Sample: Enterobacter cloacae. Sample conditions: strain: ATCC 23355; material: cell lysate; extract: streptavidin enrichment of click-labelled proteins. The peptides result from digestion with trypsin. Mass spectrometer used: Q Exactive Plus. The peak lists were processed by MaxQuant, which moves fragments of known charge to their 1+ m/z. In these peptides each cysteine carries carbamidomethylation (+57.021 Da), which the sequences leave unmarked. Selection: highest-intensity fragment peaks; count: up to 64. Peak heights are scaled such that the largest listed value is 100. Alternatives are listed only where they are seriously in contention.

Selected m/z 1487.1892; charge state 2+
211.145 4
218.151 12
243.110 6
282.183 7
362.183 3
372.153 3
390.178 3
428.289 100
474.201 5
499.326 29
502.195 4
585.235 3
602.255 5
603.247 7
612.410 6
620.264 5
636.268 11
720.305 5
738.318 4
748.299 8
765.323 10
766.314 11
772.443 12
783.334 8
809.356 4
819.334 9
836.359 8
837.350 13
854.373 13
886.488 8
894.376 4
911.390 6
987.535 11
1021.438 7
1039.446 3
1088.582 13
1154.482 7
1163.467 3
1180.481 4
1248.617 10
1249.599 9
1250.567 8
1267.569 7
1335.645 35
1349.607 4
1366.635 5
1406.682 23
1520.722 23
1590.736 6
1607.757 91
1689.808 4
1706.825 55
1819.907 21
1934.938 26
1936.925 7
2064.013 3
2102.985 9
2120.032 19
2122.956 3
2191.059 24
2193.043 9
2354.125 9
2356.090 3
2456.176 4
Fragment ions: 218.151 [y(2) +AK]; 428.289 [y(4) +PL]; 499.326 [y(5) +A]; 612.410 [y(6) +L]; 772.443 [y(7) +C]; 886.488 [y(8) +N]; 987.535 [y(9) +T]; 1088.582 [y(10) +T]; 1248.617 [y(11) +C]; 1335.645 [y(12) +S]; 1406.682 [y(13) +A]; 1520.722 [y(14) +N]; 1607.757 [y(15) +S]; 1706.825 [y(16) +V]; 1819.907 [y(17) +I]; 1934.938 [y(18) +D]; 2120.032 [y(20) +GQ]; 2191.059 [y(21) +A]; 2354.125 [y(22) +Y]; 243.110 [b(3) +GAN]; 390.178 [b(4) +F]; 783.334 [b(7) +ETY]; 854.373 [b(8) +A]; 911.390 [b(9) +G]; 1039.446 [b(10) +Q]; 1154.482 [b(11) +D]; 1267.569 [b(12) +I]; 1366.635 [b(13) +V]; 1590.736 [y(15)-NH3]; 1689.808 [y(16)-NH3]; 2102.985 [y(20)-NH3]; 502.195 [b(5)-NH3]; 602.255 [b(6)-H2O]; 603.247 [b(6)-NH3]; 765.323 [b(7)-H2O]; 766.314 [b(7)-NH3]; 836.359 [b(8)-H2O]; 837.350 [b(8)-NH3]; 1021.438 [b(10)-H2O]; 1349.607 [b(13)-NH3]; 362.183 [a(4)]; 211.145 [internal PL]; 282.183 [internal LAP]; 372.153 [internal AGQD]
Rank 1: GANFETYAGQDIVSNASCTTNCLAPLAK - very high, 99%
Modifications: only the fixed ones; Chemical formula: C125H197N35O45S2; Calculated monoisotopic mass: 2972.3644 Da; Precursor error: -0.2 ppm; Explained intensity: 86%; Cleavages seen: 22 of 27; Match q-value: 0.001; Neutral mass: 2972.364 Da; Stretches of unproven order: G1-N3, E5-T6, P25-L26, A27-K28